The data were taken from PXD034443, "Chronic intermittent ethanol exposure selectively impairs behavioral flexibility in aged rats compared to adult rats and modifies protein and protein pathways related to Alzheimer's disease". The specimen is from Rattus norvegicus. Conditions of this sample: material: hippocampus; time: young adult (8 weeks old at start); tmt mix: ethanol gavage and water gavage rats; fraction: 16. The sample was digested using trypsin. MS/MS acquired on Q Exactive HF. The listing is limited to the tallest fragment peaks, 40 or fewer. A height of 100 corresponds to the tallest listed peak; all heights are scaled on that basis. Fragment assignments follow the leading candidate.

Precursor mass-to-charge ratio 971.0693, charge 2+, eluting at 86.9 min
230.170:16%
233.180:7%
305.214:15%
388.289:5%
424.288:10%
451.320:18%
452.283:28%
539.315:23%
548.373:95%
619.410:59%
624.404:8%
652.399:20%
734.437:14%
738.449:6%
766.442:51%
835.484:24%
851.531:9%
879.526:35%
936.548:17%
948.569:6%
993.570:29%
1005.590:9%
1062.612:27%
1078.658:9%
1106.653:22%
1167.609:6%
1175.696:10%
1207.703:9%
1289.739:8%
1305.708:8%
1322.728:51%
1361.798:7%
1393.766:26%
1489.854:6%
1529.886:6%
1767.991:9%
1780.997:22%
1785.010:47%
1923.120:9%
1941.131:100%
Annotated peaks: 451.320 [y1 +K[TMTpro]] | 548.373 [y2 +P] | 619.410 [y3 +A] | 734.437 [y4 +D] | 835.484 [y5 +T] | 948.569 [y6 +I] | 1005.590 [y7 +G] | 1062.612 [y8 +G] | 1175.696 [y9 +L] | 1289.739 [y10 +N] | 1489.854 [y12 +SL] | 452.283 [b1 +[TMTpro]-F] | 539.315 [b2 +S] | 652.399 [b3 +L] | 766.442 [b4 +N] | 879.526 [b5 +L] | 936.548 [b6 +G] | 993.570 [b7 +G] | 1106.653 [b8 +I] | 1207.703 [b9 +T] | 1322.728 [b10 +D] | 1393.766 [b11 +A] | 1305.708 [b10-NH3] | 424.288 [a1] | 624.404 [a3] | 738.449 [a4] | 851.531 [a5] | 1078.658 [a8] | 1941.131 [precursor] | 305.214 [intact tag]
Hits: {"[TMTpro]-FSLNLGGITDAPK[TMTpro]": "confident, 99%"}
Mods: a TMTpro tag on the N-terminus and a TMTpro tag on K13 | Formula: C76[13C]14H147N17[15N]4O25 | Calculated monoisotopic mass: 1940.1228 Da | Precursor error: +0.6 ppm | Bond coverage: 12 of 12 | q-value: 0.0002